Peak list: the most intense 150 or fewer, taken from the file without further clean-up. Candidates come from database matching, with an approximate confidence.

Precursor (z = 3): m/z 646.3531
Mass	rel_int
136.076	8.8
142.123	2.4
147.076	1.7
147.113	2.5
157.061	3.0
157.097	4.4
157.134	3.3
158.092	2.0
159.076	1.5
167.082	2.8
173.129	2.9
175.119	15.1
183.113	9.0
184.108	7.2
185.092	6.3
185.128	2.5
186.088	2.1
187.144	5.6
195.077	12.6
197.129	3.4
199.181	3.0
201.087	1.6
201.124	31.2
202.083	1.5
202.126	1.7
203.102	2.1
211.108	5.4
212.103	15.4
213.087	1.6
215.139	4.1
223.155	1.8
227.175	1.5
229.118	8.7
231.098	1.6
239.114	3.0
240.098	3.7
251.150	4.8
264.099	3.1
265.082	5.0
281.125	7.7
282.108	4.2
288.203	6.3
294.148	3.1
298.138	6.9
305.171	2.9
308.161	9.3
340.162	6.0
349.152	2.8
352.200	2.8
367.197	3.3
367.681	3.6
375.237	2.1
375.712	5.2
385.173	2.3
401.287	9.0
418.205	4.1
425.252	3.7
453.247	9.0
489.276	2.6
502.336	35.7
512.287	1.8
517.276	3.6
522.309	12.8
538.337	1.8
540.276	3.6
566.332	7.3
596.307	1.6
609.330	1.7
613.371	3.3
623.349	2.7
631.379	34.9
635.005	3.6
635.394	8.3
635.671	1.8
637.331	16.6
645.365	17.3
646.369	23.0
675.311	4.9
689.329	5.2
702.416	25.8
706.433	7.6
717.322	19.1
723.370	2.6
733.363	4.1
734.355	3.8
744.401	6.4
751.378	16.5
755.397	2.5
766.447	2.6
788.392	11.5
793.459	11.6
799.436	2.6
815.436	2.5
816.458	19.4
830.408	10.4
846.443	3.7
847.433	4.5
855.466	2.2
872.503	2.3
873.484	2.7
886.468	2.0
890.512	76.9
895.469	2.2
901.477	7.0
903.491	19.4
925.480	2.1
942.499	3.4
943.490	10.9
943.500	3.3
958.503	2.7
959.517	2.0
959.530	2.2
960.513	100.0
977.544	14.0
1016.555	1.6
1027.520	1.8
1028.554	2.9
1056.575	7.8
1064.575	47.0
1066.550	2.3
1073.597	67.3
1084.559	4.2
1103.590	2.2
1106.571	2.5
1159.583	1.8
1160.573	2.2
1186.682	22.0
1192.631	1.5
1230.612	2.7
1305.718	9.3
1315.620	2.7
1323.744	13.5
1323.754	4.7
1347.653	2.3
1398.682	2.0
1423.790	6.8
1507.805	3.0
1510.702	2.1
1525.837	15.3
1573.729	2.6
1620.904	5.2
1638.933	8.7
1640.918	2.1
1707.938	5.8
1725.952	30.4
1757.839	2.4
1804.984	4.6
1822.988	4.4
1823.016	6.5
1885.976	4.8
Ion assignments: y1 at 175.12, y2 at 288.20, y3 at 401.29, y4 at 502.34, y5 at 631.38, y6 at 702.42, y7 at 816.46, y8 at 903.49, y9 at 960.51, y10 at 1073.60, y11 at 1186.68, y12 at 1323.74, y14 at 1525.84, y15 at 1638.93, y16 at 1725.95, y17 at 1823.02, b2 at 212.10, b7 at 751.38, b9 at 977.54, b9^2+ at 489.28, y1-NH3 at 158.09, y5-H2O at 613.37, y7-NH3 at 799.44, y8-NH3 at 886.47, y9-H2O at 942.50, y9-NH3 at 943.49, y10-NH3 at 1056.58, y15-H2O at 1620.90, y16-H2O at 1707.94, y17-H2O at 1804.98, b2-NH3 at 195.08, b3-H2O at 281.13, b3-NH3 at 282.11, b6-H2O at 596.31, b7-H2O at 733.36, b7-NH3 at 734.36, b7-NH3^2+ at 367.68, b8-H2O at 846.44, b8-NH3 at 847.43, b9-H2O at 959.53, b10-H2O at 1016.56, b11-H2O at 1103.59, a2 at 184.11, a7 at 723.37, int. PS-CO at 157.10, int. PS-H2O at 167.08, int. SI-CO at 173.13, int. SI-H2O at 183.11, int. PS at 185.09, int. NA at 186.09, int. IT-CO at 187.14, int. IT-H2O at 197.13, int. LL-CO at 199.18, int. AE at 201.09, int. SI at 201.12, int. SN at 202.08, int. TT at 203.10, int. ET-H2O at 213.09, int. IT at 215.14, int. HL-CO at 223.16, int. LL at 227.18, int. ET at 231.10, int. TH at 239.11, int. HL at 251.15, int. TTH at 340.16, int. THL at 352.20, int. ITTH at 453.25, int. PSITTH at 637.33, int. SI M+1 at 202.13, y9-H2O M+1 at 943.50
Best hit: NPSITTHLLGSNAETILR
Certainty: high
Other contenders: n/a
PTMs: none | Molecular formula: C83H141N25O28 | Cleavages seen: 16 of 17 | Order taken from the database: none

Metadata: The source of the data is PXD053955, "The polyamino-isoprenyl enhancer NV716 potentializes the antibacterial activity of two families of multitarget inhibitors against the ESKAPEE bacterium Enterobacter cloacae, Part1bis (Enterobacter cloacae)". The sample was sourced from Enterobacter cloacae. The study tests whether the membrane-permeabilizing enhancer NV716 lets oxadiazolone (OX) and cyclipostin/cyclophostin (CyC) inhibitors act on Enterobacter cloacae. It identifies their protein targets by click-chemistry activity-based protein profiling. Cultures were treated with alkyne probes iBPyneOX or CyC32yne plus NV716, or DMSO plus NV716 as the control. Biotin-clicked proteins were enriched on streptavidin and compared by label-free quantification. The sample: strain: ATCC 23355; material: cell lysate; extract: streptavidin enrichment of click-labelled proteins. Enzyme: trypsin. Spectra were acquired on Q Exactive Plus. Fragments with a clear isotope pattern were recalculated as singly charged ions.